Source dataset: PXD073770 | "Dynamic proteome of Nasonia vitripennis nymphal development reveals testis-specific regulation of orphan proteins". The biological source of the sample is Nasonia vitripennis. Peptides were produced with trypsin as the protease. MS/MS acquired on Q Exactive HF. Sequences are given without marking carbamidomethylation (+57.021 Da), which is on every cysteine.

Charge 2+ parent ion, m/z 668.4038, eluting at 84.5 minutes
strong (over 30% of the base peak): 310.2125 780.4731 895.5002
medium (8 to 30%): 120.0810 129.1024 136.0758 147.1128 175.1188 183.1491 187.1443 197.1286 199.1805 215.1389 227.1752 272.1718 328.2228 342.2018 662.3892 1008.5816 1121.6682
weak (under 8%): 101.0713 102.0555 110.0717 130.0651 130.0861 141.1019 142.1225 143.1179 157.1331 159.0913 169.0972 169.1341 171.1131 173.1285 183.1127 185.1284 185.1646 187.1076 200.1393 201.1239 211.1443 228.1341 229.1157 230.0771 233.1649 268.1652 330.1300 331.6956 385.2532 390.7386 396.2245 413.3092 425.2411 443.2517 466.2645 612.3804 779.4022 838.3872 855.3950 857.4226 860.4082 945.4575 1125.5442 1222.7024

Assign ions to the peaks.
175.1188 -> y1 +R | 272.1718 -> y2 +P | 385.2532 -> y3 +L | 612.3804 -> y5 +NL | 780.4731 -> y7 +PA | 390.7386 -> y7(2+) | 895.5002 -> y8 +D | 1008.5816 -> y9 +I | 1121.6682 -> y10 +L | 215.1389 -> b2 +LT | 328.2228 -> b3 +L | 197.1286 -> b2-H2O | 310.2125 -> b3-H2O | 187.1443 -> a2 | 141.1019 -> int. PA-CO | 169.0972 -> int. PA | 183.1491 -> int. LP-CO | 199.1805 -> int. LI-CO | 200.1393 -> int. NL-CO | 211.1443 -> int. LP | 227.1752 -> int. LI | 228.1341 -> int. NL | 342.2018 -> int. LID | 396.2245 -> int. PANL | 443.2517 -> int. TLID

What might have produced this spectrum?
#1 LTLIDPANLLPR (prob. 99%)

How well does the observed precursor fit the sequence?
With a calculated m/z of 668.4034, the error comes to +0.6 ppm.

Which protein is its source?
TATA-binding protein interacting (TIP20) domain-containing protein (A0A7M7G789), residues 961 to 972.

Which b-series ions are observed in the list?
b2 and b3.

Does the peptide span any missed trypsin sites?
Zero missed sites.